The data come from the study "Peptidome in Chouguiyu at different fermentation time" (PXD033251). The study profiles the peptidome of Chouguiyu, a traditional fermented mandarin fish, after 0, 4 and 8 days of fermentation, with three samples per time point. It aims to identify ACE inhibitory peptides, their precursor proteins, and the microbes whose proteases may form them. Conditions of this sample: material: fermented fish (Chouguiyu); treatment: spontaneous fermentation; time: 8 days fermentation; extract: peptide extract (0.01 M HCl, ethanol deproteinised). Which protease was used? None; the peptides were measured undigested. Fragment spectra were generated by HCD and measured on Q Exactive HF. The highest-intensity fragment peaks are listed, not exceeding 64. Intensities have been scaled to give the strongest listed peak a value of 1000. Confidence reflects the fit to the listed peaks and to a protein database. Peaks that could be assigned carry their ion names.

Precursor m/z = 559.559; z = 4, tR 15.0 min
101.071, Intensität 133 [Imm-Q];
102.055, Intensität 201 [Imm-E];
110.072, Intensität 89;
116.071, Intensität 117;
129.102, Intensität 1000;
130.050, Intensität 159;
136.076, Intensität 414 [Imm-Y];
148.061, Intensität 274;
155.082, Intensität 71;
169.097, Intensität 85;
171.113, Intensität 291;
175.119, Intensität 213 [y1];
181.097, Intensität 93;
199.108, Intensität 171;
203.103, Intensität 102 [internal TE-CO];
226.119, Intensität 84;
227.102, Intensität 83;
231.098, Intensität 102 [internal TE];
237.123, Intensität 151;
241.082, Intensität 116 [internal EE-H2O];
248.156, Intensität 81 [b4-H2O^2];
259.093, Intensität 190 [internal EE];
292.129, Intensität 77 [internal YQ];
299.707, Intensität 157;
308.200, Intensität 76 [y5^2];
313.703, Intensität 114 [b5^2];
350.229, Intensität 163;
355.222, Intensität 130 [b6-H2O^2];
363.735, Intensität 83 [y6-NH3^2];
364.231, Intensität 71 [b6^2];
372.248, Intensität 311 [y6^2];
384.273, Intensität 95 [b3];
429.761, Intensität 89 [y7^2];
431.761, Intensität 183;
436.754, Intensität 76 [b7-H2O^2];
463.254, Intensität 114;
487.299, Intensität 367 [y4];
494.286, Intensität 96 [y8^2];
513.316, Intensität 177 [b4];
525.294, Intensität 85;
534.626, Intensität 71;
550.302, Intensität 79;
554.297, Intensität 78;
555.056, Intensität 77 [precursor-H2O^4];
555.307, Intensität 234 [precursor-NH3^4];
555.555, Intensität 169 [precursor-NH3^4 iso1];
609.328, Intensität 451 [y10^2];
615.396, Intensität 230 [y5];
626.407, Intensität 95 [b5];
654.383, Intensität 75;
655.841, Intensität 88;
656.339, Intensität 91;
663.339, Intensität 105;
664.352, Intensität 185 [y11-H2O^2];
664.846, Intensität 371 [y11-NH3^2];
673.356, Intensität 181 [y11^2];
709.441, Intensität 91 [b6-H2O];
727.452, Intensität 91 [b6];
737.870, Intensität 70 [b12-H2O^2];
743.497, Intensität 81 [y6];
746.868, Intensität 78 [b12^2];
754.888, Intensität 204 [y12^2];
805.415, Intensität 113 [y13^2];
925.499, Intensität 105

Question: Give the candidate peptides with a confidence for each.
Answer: RVKELTYQTEEDKKNVVR - 99%

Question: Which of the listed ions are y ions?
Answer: y1, y4, y5, y6, y7, y8, y10, y11, y12 and y13.

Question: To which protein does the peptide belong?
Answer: Fast skeletal muscle myosin heavy chain isoform 2 (G0YU49), residues 1849 to 1866 (not unique: other genes encoding it, 3).

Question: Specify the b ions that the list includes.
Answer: b3, b4, b5, b6 and b12.

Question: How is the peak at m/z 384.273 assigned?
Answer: You are looking at b3 at m/z 384.273, which corresponds to the first 3 residues (RVK), charge 1+.